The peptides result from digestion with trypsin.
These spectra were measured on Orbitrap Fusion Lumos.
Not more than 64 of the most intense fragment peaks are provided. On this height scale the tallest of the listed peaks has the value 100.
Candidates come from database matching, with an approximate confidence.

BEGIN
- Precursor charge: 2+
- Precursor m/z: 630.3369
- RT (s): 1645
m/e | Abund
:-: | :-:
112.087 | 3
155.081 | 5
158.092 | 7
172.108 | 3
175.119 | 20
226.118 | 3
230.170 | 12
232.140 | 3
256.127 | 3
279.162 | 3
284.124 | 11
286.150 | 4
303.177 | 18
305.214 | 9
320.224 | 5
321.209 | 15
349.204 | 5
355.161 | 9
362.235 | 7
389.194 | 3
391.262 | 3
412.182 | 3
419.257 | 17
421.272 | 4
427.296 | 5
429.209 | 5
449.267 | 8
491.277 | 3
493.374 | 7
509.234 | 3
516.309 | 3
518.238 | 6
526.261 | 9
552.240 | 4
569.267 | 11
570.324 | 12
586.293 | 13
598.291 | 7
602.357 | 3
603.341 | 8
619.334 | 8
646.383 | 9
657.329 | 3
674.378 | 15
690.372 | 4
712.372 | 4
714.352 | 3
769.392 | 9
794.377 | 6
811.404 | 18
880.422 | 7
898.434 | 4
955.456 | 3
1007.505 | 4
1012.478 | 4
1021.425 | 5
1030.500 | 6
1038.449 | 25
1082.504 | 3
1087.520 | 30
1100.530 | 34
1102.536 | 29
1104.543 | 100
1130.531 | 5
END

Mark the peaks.
175.119 = y1 +R; 232.140 = y2 +G; 303.177 = y3 +A; 586.293 = y6 +PGE; 657.329 = y7 +A; 714.352 = y8 +G; 811.404 = y9 +P; 898.434 = y10 +S; 362.235 = b1 +(tmtpro)-G; 449.267 = b2 +S; 603.341 = b4 +PG; 674.378 = b5 +A; 158.092 = y1-NH3; 286.150 = y3-NH3; 569.267 = y6-NH3; 794.377 = y9-NH3; 880.422 = y10-H2O; 421.272 = a2; 646.383 = a5; 226.118 = PGA internal; 284.124 = PGE internal; 355.161 = APGE internal; 412.182 = PGEAG internal; 509.234 = PGAPGE internal; 112.087 = imm(R-NH3); 305.214 = tag ion

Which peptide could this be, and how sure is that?
(tmtpro)-GSPGAPGEAGR
How sure: very strong, 99%
Other candidates: -

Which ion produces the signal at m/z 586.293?
That's y6 at m/z 586.293, in other words the last 6 residues (PGEAGR), charge 1+.

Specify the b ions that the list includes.
b1, b2, b4 and b5.

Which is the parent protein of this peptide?
Collagen alpha-2(IX) chain (Col9a2, Q07643), residues 640 to 650.